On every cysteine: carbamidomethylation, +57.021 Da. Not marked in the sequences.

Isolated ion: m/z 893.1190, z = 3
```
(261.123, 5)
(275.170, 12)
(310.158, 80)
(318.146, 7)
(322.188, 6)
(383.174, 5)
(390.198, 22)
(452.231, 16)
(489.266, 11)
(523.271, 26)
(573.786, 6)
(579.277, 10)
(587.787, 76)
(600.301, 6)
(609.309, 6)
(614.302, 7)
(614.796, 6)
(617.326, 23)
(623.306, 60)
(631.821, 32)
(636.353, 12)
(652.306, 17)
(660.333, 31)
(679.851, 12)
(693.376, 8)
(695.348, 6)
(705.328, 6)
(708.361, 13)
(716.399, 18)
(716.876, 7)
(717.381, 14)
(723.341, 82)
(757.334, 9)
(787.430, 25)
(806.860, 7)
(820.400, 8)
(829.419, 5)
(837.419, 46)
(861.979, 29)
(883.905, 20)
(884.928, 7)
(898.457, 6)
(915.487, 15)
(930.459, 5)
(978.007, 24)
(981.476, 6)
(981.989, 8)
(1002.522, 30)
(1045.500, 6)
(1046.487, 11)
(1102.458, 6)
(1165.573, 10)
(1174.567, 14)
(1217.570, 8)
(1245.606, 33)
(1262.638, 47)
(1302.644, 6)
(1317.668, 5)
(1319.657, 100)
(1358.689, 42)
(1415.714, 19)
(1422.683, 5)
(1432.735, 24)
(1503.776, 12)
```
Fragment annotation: 261.12: internal PY, 275.17: y(3), 318.15: b(6)-17(2+), 322.19: b(3), 390.20: y(4), 452.23: internal PK[+226.0776], 489.27: y(5), 523.27: internal APK[+226.0776], 579.28: b(9)-17(2+), 587.79: b(9)(2+), 600.30: y(6)-17, 614.30: b(10)-18(2+), 614.80: b(10)-17(2+), 617.33: y(6), 623.31: b(10)(2+), 631.82: y(12)(2+), 636.35: internal PK[+226.0776]AI, 652.31: b(6), 660.33: y(13)(2+), 679.85: b(11)(2+), 693.38: internal PK[+226.0776]AIG, 695.35: a(7), 705.33: b(7)-18, 708.36: b(12)(2+), 716.40: y(7), 716.88: y(14)(2+), 723.34: b(7), 787.43: y(8), 820.40: b(8), 829.42: b(14)-18(2+), 898.46: y(9)-17, 915.49: y(9), 978.01: y(17)(2+), 981.48: b(17)(2+), 1002.52: y(10), 1174.57: b(9), 1245.61: b(10), 1262.64: y(12), 1302.64: y(13)-17, 1319.66: y(13), 1358.69: b(11), 1415.71: b(12), 1432.74: y(14), 1503.78: y(15)
Proposed sequence: AIHSDQAPK[+226.0776]AIGPYSQAVQVDAGK 90%
PTMs: biotinylation on K9
Elemental formula: C117H185N33O37S
Precursor mass error: +0.8 ppm
Explained intensity: 77%
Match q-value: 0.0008
Order not shown by the fragments: A1-H3, S4-Q6, P13-Y14, A22-K24

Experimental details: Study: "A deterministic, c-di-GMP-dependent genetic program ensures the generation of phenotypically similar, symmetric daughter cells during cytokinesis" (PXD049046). Organism of origin: Myxococcus xanthus. Recorded for this sample: material: cells; treatment: biotin 100 µM and cephalexin 35 µg/ml; time: 4 h; medium: 1% CTT liquid medium; extract: streptavidin enrichment of biotinylated proteins, on-bead tryptic digest. Enzymatic digestion was performed using trypsin. Instrument used: Orbitrap Exploris 480. Fragmentation used: HCD.